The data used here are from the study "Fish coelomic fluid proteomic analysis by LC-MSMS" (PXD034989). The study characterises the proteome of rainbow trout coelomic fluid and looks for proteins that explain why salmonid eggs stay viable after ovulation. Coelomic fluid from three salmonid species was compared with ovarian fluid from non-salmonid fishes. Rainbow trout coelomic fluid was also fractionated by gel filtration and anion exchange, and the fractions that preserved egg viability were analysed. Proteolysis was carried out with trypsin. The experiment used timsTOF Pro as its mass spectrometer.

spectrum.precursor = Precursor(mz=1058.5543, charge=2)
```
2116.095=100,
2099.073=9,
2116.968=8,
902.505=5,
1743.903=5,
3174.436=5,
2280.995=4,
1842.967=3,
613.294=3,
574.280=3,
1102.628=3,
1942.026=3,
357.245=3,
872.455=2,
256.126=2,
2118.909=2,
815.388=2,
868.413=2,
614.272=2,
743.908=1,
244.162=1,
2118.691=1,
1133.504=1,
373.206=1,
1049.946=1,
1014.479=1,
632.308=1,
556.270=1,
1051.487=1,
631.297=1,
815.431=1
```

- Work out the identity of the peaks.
  244.162 [y2 +PK], 357.245 [y3 +I], 902.505 [y8], 1102.628 [y10 +SI], 815.431 [y16^2+], 1743.903 [y17 +N], 872.455 [y17^2+], 1842.967 [y18 +V], 1942.026 [y19 +V], 373.206 [b4], 574.280 [b6 +NS], 631.297 [b7 +G], 815.388 [b9 +PS], 1014.479 [b11 +AQ], 256.126 [b3-H2O], 556.270 [b6-H2O], 613.294 [b7-H2O], 614.272 [b7-NH3], 868.413 [b10-H2O], 2116.095 [parent]

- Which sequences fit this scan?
  SSVVNSGPSAQSIGFNVQIPK
Match probability: 99%

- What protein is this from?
  Inter-alpha-trypsin inhibitor heavy chain H2-like isoform X1 (LOC113048235, A0A6P6K1H3, Carassius auratus), residues 86 to 106; the same sequence is also encoded elsewhere (other genes: 7).

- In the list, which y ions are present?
  y2, y3, y8, y10, y16, y17, y18 and y19.